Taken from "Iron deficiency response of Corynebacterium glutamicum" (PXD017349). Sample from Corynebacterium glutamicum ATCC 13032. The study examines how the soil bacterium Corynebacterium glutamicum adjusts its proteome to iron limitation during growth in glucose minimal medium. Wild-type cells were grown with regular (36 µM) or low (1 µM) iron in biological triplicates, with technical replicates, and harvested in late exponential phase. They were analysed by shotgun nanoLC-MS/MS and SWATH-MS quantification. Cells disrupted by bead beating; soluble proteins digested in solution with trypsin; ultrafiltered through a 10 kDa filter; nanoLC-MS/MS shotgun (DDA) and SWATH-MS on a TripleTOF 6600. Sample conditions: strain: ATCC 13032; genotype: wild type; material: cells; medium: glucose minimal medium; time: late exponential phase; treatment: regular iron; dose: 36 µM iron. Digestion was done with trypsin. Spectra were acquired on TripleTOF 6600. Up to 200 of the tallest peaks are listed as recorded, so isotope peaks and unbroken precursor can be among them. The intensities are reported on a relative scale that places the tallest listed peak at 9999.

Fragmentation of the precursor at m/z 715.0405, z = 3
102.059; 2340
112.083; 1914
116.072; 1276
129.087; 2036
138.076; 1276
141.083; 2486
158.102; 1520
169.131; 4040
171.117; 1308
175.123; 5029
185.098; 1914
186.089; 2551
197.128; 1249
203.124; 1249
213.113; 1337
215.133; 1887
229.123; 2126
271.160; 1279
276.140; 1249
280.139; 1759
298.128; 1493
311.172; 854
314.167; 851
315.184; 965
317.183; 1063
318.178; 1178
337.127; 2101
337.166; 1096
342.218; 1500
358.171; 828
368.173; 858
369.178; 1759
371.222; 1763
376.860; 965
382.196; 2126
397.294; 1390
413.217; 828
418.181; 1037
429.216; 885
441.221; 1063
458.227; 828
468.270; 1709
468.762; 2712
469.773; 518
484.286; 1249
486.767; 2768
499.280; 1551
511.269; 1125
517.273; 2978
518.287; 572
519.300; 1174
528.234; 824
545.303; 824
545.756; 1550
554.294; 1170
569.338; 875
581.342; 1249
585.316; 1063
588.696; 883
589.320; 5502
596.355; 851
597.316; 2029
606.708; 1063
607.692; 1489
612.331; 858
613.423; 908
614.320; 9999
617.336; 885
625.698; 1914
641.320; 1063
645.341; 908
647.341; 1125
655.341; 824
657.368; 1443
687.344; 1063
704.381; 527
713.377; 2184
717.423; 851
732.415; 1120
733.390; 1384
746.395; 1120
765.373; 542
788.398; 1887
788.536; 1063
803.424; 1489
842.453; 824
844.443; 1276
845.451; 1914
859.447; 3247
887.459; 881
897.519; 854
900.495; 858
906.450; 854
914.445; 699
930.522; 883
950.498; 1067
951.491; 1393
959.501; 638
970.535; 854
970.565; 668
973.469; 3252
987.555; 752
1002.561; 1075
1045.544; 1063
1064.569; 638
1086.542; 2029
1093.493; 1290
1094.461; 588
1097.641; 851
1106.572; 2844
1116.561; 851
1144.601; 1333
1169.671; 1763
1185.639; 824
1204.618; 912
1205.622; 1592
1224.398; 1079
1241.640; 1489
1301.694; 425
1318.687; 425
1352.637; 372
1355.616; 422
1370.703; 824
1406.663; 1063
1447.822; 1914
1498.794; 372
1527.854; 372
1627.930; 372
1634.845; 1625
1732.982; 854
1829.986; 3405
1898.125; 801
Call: ALEQAGAFAVVLEMVPAEAAR (high)
Modified residues: none
Chemical formula: C95H155N25O29S
Precursor error: -6.8 ppm
Backbone bonds with an ion: 10 of 20
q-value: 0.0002
Species: Corynebacterium glutamicum
Annotation: 314.167 (b3); 429.216 (y4-17); 517.273 (y5); 614.320 (y6); 641.320 (b7); 788.398 (b8); 842.453 (y17-18^2); 844.443 (y8); 859.447 (b9); 973.469 (y9); 1086.542 (y10); 1185.639 (y11); 1829.986 (y18)